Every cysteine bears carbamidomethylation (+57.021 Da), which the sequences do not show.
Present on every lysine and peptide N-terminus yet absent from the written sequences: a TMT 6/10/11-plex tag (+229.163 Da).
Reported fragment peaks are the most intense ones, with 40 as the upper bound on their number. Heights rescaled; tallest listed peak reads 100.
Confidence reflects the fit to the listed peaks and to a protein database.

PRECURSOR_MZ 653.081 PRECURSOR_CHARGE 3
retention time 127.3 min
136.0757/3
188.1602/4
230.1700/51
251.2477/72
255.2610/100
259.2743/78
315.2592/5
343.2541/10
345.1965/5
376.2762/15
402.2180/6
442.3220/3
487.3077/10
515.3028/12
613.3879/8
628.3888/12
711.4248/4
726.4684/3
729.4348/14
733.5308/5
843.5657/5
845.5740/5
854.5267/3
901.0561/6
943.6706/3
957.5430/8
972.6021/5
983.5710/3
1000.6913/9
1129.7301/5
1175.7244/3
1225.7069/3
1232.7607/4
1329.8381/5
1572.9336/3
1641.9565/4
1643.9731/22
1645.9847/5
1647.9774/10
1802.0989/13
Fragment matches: 376.2762 y_1 +K; 733.5308 y_2 +K; 943.6706 y_4 +PL; 1000.6913 y_5 +G; 1129.7301 y_6 +E; 1329.8381 y_8 +TV; 345.1965 b_1 +D; 402.2180 b_2 +G; 515.3028 b_3 +I; 628.3888 b_4 +L; 729.4348 b_5 +T; 957.5430 b_7 +VE; 711.4248 b_5-H2O; 487.3077 a_3; 230.1700 intact tag
Best hit: DGILTVEGPLKK
Posterior probability: 99%
Molecular formula: C81[13C]12H160N17[15N]3O24
Calculated mass: 1956.2228 Da
Bond coverage: 10 of 11
Source protein: SHSP domain-containing protein (MGAL_10B075222, A0A8B6DTY9)
Species: Mytilus galloprovincialis
Precursor neutral mass: 1956.221 Da

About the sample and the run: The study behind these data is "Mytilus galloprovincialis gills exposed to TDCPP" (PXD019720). The specimen is from Mytilus galloprovincialis. Conditions of this sample: run type: fraction series; material: gills; mixed conditions: control, solvent control (acetone) and TDCPP 10 µg/L at 7 and 28 days; extract: high pH reversed-phase peptide fraction; fraction: fraction 6. Protease for the digest: trypsin. Note that the instrument was LTQ Orbitrap Elite.